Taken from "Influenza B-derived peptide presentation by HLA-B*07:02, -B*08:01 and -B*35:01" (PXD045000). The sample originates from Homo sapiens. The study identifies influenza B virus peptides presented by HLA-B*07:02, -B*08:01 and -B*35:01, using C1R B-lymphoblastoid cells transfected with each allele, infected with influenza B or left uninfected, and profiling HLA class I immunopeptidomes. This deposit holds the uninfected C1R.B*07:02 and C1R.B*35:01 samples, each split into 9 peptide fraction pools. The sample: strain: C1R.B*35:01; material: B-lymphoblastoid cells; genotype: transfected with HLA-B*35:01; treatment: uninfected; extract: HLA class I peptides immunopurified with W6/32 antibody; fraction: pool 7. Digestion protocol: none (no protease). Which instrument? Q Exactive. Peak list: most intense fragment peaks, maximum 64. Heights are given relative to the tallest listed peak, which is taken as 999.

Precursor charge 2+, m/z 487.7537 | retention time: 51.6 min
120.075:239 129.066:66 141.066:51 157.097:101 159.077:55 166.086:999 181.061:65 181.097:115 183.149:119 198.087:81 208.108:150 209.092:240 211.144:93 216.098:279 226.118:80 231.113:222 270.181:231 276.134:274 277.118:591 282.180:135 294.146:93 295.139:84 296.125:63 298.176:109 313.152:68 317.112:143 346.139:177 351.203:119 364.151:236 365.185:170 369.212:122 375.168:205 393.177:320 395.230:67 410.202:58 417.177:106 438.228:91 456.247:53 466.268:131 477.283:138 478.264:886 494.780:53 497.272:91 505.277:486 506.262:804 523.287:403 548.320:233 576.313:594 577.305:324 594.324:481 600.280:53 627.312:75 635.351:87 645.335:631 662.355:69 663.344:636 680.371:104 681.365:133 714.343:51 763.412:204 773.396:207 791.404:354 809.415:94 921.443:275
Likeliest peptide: QPSPLASQF
ID confidence: 99%
Alternatives: none in contention
Explained intensity: 64%
Backbone bonds with an ion: 7 of 8
Protein match: UBX domain-containing protein 6 (UBXN6, Q9BZV1)
Measured neutral mass: 973.493 Da
Residues whose order the peaks leave open: Q1-P2
Matched peaks: internal AS-H2O (141.066); internal AS (159.077); y1 (166.086); internal PL-CO (183.149); internal SQ-H2O (198.087); b2-H2O (208.108); b2-NH3 (209.092); internal PL (211.144); internal SQ (216.098); b2 (226.118); y2-H2O (276.134); y2-NH3 (277.118); internal PLA (282.180); y2 (294.146); b3-H2O (295.139); b3-NH3 (296.125); internal SPL (298.176); b3 (313.152); y3-NH3 (364.151); internal SPLA (369.212); b4-NH3 (393.177); internal PSPL (395.230); b4 (410.202); internal PSPLA (466.268); internal PLASQ (497.272); b5-H2O (505.277); b5-NH3 (506.262); b5 (523.287); b6-H2O (576.313); b6-NH3 (577.305); b6 (594.324); y6 (662.355); b7-H2O (663.344); b7 (681.365); b8-H2O (791.404); b8 (809.415)